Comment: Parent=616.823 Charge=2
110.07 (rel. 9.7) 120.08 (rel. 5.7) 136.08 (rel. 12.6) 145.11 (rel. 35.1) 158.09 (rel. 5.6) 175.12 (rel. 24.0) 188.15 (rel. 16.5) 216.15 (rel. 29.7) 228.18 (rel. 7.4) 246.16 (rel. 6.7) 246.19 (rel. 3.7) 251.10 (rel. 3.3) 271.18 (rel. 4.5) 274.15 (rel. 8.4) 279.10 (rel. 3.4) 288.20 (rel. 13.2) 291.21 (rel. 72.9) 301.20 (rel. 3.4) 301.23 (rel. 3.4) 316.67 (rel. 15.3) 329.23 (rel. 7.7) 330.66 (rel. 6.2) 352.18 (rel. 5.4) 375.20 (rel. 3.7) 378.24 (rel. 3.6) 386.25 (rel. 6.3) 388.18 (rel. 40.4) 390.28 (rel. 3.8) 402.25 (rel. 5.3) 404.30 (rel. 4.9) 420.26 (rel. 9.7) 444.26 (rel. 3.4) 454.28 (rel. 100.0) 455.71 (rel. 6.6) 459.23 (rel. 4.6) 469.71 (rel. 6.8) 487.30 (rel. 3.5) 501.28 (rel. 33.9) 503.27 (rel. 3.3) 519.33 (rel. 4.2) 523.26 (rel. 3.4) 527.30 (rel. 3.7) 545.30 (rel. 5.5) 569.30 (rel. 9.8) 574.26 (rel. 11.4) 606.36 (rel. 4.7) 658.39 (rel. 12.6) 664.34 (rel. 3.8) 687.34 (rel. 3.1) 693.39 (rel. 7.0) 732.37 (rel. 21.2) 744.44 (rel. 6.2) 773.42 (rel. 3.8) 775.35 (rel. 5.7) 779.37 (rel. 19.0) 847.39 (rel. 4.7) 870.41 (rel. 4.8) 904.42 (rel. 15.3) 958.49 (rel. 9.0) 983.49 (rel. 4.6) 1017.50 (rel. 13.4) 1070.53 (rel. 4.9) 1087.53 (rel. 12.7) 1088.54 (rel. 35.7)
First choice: (+144.10)-ALGDYDYK(+144.10)
Estimated confidence: near certain, 99%
Calculated mass: 1231.6328 Da
Cleavages seen: 7 of 7
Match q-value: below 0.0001
From protein: Protein phosphatase 1B (Ppm1b, P36993)
Position in protein: 201-208
Measured neutral mass: 1231.631 Da
Residues whose order the peaks leave open: none
Ions assigned: 136.08 = imm Y; 145.11 = cleaved tag; 188.15 = a(1); 216.15 = b(1); 251.10 = int(DY-CO); 279.10 = int(DY); 291.21 = y(1); 301.23 = a(2); 329.23 = b(2); 386.25 = b(3); 454.28 = y(2); 501.28 = b(4); 569.30 = y(3); 664.34 = b(5); 732.37 = y(4); 779.37 = b(6); 847.39 = y(5); 904.42 = y(6); 1017.50 = y(7)

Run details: The sample derives from Mus musculus. Conditions of this sample: material: sperm; itraq mix: Cmtm4 knockout and wild type. Digestion: trypsin. Mass spectrometer used: Q Exactive.